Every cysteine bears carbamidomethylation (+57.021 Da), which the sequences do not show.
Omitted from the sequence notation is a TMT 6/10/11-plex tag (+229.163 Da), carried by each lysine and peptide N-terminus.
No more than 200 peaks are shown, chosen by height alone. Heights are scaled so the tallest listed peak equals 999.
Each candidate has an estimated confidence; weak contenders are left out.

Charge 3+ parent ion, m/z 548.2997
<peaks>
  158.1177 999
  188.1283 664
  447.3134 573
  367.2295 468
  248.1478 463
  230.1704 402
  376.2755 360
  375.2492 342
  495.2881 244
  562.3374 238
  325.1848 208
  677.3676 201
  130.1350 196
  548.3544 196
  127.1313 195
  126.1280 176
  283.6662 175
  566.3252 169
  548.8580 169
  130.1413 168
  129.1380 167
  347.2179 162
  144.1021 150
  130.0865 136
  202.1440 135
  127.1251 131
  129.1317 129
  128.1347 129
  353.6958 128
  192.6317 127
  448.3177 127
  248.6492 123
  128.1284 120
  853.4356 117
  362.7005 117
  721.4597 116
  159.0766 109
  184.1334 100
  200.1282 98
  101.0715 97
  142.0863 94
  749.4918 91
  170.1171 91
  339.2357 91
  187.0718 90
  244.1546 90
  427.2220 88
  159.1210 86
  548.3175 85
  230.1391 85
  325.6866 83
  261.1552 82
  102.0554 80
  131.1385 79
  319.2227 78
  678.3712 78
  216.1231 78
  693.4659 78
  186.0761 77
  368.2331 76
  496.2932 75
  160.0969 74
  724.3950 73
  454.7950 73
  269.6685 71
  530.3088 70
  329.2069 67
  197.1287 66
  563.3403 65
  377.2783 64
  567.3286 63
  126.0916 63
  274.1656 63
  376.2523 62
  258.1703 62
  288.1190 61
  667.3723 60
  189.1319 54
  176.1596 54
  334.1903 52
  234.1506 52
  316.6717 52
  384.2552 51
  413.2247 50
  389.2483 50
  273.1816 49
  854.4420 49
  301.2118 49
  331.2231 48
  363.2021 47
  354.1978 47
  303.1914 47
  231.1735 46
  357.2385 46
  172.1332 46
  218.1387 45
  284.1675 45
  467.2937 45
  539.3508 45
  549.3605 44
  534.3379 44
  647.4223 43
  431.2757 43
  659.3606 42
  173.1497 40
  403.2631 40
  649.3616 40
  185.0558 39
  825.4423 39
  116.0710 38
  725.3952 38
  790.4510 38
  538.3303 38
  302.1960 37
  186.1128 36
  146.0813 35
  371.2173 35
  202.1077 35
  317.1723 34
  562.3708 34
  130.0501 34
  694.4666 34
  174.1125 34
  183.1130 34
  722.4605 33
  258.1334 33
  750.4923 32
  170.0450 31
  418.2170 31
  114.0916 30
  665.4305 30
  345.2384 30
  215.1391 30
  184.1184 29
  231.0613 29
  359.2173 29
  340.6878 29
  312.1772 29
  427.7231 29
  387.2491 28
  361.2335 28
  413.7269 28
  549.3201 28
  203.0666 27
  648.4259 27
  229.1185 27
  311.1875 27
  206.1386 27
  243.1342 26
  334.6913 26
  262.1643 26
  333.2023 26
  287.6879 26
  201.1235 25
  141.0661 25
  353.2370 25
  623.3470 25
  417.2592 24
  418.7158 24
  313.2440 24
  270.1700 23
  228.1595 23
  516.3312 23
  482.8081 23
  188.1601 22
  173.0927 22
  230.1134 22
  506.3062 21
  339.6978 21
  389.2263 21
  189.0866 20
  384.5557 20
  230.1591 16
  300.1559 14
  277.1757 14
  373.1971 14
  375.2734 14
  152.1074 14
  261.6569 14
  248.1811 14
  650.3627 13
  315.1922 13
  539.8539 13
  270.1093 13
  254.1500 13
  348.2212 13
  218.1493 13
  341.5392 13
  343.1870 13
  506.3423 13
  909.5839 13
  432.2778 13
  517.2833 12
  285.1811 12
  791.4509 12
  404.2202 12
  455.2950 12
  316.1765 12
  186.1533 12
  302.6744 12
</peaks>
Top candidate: HQATGELDDAK
Confidence in the match: 99%
Other possibilities: none found
Molecular formula: C64[13C]8H117N17[15N]2O24; Cleavages seen: 10 of 10; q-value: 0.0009; Protein match: von Willebrand factor A domain-containing protein 8 (Vwa8, Q8CC88); Location: 1673-1683
Interpreted peaks:
  376.28 y_1+
  447.31 y_2+
  562.34 y_3+
  677.37 y_4+
  790.45 y_5+
  367.23 b_1+
  495.29 b_2+
  248.15 b_2++
  566.33 b_3+
  283.67 b_3++
  667.37 b_4+
  334.19 b_4++
  724.40 b_5+
  362.70 b_5++
  853.44 b_6+
  427.22 b_6++
  659.36 y_4-H2O+
  649.36 b_4-H2O+
  325.18 b_4-H2O++
  353.70 b_5-H2O++
  418.22 b_6-H2O++
  339.24 a_1+
  467.29 a_2+
  538.33 a_3+
  825.44 a_6+
  230.11 internal ATG
  270.11 internal TGE-H2O
  288.12 internal TGE
  300.16 internal GEL
  101.07 imm(Q)
  102.06 imm(E)
  230.17 whole tag
  126.13 reporter ion
  127.13 reporter ion
  127.13 reporter ion
  128.13 reporter ion
  128.13 reporter ion
  129.13 reporter ion
  129.14 reporter ion
  130.14 reporter ion
  130.14 reporter ion
  131.14 reporter ion
  231.17 whole tag isotope
  248.65 b_2++ isotope
  284.17 b_3++ isotope
  325.69 b_4-H2O++ isotope
  334.69 b_4++ isotope
  354.20 b_5-H2O++ isotope
  363.20 b_5++ isotope
  368.23 b_1+ isotope
  377.28 y_1+ isotope
  418.72 b_6-H2O++ isotope
  427.72 b_6++ isotope
  448.32 y_2+ isotope
  496.29 b_2+ isotope
  563.34 y_3+ isotope
  567.33 b_3+ isotope
  650.36 b_4-H2O+ isotope
  678.37 y_4+ isotope
  725.40 b_5+ isotope
  791.45 y_5+ isotope
  854.44 b_6+ isotope

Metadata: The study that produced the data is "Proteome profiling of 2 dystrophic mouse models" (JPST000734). The specimen is from Mus musculus. Proteolytic enzyme: trypsin. Instrument and fragmentation method: Q Exactive, HCD.